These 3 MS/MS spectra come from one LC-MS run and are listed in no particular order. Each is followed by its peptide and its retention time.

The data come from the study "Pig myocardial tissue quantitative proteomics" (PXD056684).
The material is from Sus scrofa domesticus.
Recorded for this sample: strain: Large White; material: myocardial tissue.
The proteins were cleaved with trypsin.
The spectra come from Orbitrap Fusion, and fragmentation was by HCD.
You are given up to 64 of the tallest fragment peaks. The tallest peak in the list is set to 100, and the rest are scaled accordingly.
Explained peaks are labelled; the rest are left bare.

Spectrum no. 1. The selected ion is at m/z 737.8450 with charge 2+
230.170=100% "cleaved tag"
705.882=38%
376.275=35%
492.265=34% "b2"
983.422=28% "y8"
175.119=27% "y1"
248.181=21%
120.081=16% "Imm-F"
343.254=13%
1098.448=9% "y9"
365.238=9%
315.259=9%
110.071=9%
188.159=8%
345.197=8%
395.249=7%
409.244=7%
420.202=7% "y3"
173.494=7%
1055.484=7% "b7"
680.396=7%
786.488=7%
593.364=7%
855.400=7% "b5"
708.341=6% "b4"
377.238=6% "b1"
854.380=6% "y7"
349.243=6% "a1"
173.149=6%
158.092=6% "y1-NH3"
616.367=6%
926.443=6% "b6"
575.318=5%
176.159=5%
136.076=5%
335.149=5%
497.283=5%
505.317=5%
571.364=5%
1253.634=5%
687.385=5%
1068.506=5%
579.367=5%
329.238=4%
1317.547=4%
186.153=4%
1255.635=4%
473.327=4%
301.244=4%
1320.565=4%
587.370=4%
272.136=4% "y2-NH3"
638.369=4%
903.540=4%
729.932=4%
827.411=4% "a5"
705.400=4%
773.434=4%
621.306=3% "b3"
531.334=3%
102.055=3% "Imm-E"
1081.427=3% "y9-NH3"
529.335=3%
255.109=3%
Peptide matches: {"(tmt)-FN(deam)ESFAEMNR": 0.99}
Retention time: 110.6 min

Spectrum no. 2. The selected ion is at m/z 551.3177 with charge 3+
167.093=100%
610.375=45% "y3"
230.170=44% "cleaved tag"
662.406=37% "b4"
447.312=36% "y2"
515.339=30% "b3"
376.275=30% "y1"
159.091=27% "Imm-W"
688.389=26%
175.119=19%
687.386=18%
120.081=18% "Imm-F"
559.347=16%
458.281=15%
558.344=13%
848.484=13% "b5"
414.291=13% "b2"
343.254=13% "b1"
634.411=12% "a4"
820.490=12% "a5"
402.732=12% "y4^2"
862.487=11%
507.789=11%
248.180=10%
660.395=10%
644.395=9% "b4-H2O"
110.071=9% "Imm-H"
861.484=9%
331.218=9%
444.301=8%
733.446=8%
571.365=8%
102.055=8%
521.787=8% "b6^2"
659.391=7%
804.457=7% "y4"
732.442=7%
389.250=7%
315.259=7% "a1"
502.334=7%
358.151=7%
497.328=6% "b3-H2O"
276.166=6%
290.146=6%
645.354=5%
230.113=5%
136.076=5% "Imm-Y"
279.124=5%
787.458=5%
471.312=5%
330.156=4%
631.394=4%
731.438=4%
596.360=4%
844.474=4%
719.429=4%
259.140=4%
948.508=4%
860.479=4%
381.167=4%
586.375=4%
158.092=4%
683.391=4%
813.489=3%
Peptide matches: {"(tmt)-LATFWH(cam)YAK(tmt)": 0.90}
Retention time: 120.1 min

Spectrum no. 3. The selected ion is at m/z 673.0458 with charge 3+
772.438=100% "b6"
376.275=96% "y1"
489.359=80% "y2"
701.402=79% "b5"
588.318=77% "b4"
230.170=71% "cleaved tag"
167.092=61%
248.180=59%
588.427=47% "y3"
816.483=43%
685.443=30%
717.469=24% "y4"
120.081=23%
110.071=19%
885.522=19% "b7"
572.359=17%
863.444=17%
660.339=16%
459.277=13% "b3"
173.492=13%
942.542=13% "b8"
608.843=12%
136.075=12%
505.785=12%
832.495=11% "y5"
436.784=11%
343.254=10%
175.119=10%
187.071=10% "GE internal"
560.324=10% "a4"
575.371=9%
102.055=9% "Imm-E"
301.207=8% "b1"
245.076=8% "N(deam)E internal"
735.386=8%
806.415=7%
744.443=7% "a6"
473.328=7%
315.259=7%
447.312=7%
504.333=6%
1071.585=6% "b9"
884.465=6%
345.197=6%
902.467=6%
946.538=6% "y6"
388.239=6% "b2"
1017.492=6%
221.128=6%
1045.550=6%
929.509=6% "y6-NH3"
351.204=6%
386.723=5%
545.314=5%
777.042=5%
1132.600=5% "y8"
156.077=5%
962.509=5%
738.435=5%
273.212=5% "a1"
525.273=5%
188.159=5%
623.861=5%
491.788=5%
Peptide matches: {"(tmt)-ASAELALGENN(deam)EVLK(tmt)": 0.95}
Retention time: 131.4 min